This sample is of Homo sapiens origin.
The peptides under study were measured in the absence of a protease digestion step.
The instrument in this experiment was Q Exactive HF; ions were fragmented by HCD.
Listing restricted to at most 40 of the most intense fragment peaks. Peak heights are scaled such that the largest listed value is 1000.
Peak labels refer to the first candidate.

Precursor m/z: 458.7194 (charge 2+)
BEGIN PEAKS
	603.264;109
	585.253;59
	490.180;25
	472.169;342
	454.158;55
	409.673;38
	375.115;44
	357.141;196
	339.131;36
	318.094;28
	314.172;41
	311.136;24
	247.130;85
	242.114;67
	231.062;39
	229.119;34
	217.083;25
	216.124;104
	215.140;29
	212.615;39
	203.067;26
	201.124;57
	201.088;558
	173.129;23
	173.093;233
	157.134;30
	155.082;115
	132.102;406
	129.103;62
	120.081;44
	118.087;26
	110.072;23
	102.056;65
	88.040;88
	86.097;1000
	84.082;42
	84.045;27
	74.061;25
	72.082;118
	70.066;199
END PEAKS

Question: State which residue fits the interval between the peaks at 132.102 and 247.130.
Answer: The distance between the peaks is 115.028, which fits the residue mass of aspartate (D), 115.027.

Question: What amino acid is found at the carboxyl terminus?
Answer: Residue: leucine or isoleucine (L/I).

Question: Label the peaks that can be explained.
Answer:
y1 +L: 132.102
y2 +D: 247.130
y6: 603.264
b2 +AE: 201.088
b3 +L: 314.172
y2-18: 229.119
y6-18: 585.253
a2: 173.093
int(PG): 155.082
int(SD): 203.067
int(DD): 231.062
int(PGS): 242.114
int(SDD): 318.094
int(PGSD): 357.141
int(GSDD): 375.115
int(PGSDD): 472.169
imm P: 70.066
imm E-18: 84.045
imm L/I: 86.097
imm D: 88.040
imm E: 102.056

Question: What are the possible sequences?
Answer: AELPGSDDL [secure, 99%]

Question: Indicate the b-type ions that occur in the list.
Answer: b2 and b3.

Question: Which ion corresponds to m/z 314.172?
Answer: The ion at m/z 314.172 is b3, corresponding to the first 3 residues (AEL), charge 1+.

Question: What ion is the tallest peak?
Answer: m/z 86.097 is assigned as imm L/I, that is, the immonium ion of leucine or isoleucine.